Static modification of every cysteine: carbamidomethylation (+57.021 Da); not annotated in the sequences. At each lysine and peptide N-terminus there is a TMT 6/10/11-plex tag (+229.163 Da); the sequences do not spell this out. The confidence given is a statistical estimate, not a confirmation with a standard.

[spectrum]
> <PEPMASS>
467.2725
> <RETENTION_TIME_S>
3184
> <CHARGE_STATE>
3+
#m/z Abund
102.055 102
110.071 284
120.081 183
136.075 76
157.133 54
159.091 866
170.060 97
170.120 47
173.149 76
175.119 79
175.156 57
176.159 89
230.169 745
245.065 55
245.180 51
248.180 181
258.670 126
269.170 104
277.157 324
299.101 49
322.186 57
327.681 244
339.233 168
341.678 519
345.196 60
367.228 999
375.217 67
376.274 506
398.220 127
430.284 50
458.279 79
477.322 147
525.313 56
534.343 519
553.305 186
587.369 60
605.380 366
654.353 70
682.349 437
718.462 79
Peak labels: y1 at 376.274; y2 at 477.322; y3 at 534.343; y4 at 605.380; y5 at 718.462; b1 at 367.228; b2 at 553.305; b2^2 at 277.157; b3 at 682.349; b3^2 at 341.678; b4^2 at 398.220; y3-18^2 at 258.670; y4-18 at 587.369; a1 at 339.233; a2 at 525.313; a3 at 654.353; E immonium at 102.055; H immonium at 110.071; W immonium at 159.091; intact tag at 230.169
Peptide: HWELAGTK
Confidence: 99%
Modifications: only the fixed ones | Molecular formula: C59[13C]8H104N14[15N]2O16 | Theoretical neutral mass: 1398.8025 Da | Mass error: -4.9 ppm | Bond coverage: 7 of 7 | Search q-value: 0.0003 | Residues the ladder does not order: none

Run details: The analysed material came from Mus musculus. Experimental condition: material: CD4+ T cell blasts; extract: streptavidin affinity purification; mixed: p110δ-AviTag vs control pull-down, unstimulated vs TCR-stimulated. The protein sample was treated with trypsin for digestion. Instrument: Q Exactive Plus; fragmentation: HCD.